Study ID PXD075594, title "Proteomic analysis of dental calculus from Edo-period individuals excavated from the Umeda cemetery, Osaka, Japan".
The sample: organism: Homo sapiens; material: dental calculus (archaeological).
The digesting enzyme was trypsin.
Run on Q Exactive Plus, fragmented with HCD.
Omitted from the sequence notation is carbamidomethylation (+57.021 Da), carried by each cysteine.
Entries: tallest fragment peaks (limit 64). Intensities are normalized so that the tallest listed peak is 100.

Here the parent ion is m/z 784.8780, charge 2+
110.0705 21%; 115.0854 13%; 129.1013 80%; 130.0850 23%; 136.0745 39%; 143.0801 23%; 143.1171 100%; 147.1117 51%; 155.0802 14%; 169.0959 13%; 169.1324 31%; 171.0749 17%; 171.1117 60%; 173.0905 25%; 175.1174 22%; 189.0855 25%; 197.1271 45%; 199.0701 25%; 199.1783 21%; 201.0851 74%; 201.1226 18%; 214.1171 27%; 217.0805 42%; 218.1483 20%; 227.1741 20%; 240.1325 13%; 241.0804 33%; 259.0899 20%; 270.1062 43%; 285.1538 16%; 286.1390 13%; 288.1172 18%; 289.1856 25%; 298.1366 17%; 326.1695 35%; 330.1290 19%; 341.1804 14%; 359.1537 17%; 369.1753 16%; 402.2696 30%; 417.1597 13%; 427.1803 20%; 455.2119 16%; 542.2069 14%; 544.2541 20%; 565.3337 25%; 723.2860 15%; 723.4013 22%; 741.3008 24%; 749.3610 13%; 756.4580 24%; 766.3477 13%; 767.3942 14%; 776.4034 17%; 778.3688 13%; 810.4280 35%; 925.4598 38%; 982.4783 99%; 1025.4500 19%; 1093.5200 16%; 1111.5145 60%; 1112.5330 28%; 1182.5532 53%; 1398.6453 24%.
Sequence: AVN[Deamidated]TAQ[Deamidated]GDSSAYLAAK
P(correct): 0.95
PTMs: deamidation on N3 and deamidation on Q6
Formula: C66H105N17O27
Calculated monoisotopic mass: 1567.7366 Da
Precursor mass error: +3.1 ppm
Cleavages seen: 14 of 15
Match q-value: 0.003
Observed mass: 1567.741 Da
Fragment matches: int AA-CO (115.0854); y1-H2O (129.1013); y1-NH3 (130.0850); imm(Y) (136.0745); int AA (143.0801); a2 (143.1171); y1 (147.1117); int TA-H2O (155.0802); b2 (171.1117); int TA (173.0905); int N[Deamidated]T-CO (189.0855); int N[Deamidated]T-H2O (199.0701); int AQ[Deamidated] (201.0851); y2-NH3 (201.1226); int N[Deamidated]T (217.0805); y2 (218.1483); int N[Deamidated]TA-H2O (270.1062); b3 (286.1390); int N[Deamidated]TA (288.1172); y3 (289.1856); int TAQ[Deamidated]G (359.1537); b4-H2O (369.1753); y4 (402.2696); int N[Deamidated]TAQ[Deamidated] (417.1597); y5 (565.3337); y7 (723.4013); b8-H2O (741.3008); y15²⁺ (749.3610); y8 (810.4280); y9 (925.4598); y10 (982.4783); y11-H2O (1093.5200); y11 (1111.5145); y12 (1182.5532); y14 (1398.6453)